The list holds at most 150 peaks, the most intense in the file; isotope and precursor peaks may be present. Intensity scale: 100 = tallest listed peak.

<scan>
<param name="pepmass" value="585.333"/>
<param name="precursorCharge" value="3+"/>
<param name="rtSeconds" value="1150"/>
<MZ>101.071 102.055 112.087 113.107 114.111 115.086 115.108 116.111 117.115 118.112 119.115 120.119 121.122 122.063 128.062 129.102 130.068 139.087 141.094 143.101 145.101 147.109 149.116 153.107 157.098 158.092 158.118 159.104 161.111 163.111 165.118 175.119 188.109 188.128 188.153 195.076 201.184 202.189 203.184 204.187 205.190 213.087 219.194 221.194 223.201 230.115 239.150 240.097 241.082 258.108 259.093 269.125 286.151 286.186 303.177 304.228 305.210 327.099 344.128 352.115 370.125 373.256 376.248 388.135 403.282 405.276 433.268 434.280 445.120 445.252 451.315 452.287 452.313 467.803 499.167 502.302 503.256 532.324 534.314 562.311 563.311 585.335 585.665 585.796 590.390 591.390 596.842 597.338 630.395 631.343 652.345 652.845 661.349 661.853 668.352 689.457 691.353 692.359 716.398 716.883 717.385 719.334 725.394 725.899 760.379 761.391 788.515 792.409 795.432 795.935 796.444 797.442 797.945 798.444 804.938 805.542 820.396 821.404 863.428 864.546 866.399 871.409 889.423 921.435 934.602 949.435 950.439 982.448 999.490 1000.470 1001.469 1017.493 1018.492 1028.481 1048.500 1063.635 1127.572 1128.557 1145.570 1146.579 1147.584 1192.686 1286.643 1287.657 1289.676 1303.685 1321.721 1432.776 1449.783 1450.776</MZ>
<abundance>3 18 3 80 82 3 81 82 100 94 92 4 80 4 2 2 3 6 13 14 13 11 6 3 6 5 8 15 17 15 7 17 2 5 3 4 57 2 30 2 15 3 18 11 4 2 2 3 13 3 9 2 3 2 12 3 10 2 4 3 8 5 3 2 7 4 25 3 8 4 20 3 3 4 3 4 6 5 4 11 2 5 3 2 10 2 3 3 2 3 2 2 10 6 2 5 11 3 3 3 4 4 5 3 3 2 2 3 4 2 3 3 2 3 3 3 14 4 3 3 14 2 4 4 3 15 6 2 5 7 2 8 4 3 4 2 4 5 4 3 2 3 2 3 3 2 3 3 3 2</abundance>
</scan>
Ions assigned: y1 = 451.315, y4 = 805.542, y4++ = 403.282, y5 = 934.602, y5++ = 467.803, y6 = 1063.635, y6++ = 532.324, y7 = 1192.686, y7++ = 596.842, y8 = 1321.721, y8++ = 661.349, b1 = 433.268, b2 = 562.311, b3 = 691.353, b4 = 820.396, b5 = 949.435, b6 = 1048.500, b8 = 1303.685, b8++ = 652.345, y1-NH3 = 434.280, y2-NH3 = 590.390, y3-NH3 = 689.457, y4-NH3 = 788.515, b8-NH3 = 1286.643, a1 = 405.276, a2 = 534.314, a4 = 792.409, a5 = 921.435, precursor+++ = 585.335, EEE-H2O internal = 370.125, EEE internal = 388.135, imm. Q = 101.071, imm. E = 102.055, imm. R-NH3 = 112.087, cleaved tag = 305.210, reporter = 113.107, reporter = 114.111, reporter = 115.108, reporter = 116.111, reporter = 117.115, reporter = 118.112, reporter = 119.115, reporter = 120.119, reporter = 121.122, y1 isotope = 452.313, b2 isotope = 563.311, precursor+++ isotope = 585.665, y2-NH3 isotope = 591.390, y7++ isotope = 597.338, b8++ isotope = 652.845, y8++ isotope = 661.853, b3 isotope = 692.359, b4 isotope = 821.404, b5 isotope = 950.439, b8-NH3 isotope = 1287.657
Putative IDs:
1. [iTRAQ8plex]-QEEEEVVRK[iTRAQ8plex], high, 99%
PTMs: an iTRAQ 8-plex tag on the N-terminus and an iTRAQ 8-plex tag on K9
Chemical formula: C61[13C]14H128N20[15N]2O25
Intensity explained: 63%
Backbone bonds with an ion: 7 of 8
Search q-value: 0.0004
From protein: YTH domain-containing family protein (Ythdf1, F7F2Q6)
Position in protein: 570-578

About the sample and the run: Sampled organism(s): Rattus rattus. Sample conditions: material: INS-1E insulinoma cells; strain: INS-1E. Digest: trypsin. The instrument in this experiment was LTQ Orbitrap Velos; ions were fragmented by HCD.